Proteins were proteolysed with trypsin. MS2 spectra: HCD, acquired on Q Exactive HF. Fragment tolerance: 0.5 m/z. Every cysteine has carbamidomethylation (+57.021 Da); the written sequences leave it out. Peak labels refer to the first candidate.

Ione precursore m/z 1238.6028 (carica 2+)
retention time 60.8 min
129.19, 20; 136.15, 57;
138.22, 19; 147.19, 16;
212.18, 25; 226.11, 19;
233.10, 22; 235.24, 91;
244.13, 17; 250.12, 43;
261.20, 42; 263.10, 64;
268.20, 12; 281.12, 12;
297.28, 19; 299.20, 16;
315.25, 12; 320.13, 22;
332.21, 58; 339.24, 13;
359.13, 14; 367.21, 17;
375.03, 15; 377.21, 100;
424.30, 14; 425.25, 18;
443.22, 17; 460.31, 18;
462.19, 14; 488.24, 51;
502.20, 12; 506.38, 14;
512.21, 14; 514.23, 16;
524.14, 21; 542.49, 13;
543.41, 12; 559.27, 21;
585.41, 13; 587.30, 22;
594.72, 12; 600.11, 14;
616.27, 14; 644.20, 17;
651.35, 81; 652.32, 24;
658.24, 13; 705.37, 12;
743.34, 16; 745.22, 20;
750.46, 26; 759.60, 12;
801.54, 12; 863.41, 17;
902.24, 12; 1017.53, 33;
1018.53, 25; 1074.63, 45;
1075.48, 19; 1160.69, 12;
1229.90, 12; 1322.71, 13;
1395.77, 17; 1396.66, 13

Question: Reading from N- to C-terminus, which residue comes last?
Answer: K (lysine).

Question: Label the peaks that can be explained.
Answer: 129.19 y1-H2O, 147.19 y1, 235.24 a2, 244.13 y2-NH3, 261.20 y2, 263.10 b2, 315.25 y3-NH3, 332.21 y3, 359.13 b3-H2O, 377.21 b3, 488.24 y5, 512.21 a4, 651.35 y6, 652.32 y6 13C, 750.46 y7, 863.41 y8 or y18++, 1017.53 y10, 1018.53 y10 13C, 1074.63 y11, 1075.48 y11 13C, 1229.90 p-H2O++, 1395.77 y14, 1396.66 y14 13C

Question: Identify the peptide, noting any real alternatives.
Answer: YVNYPNSGSVSAYGPGLVYGVANK [99%]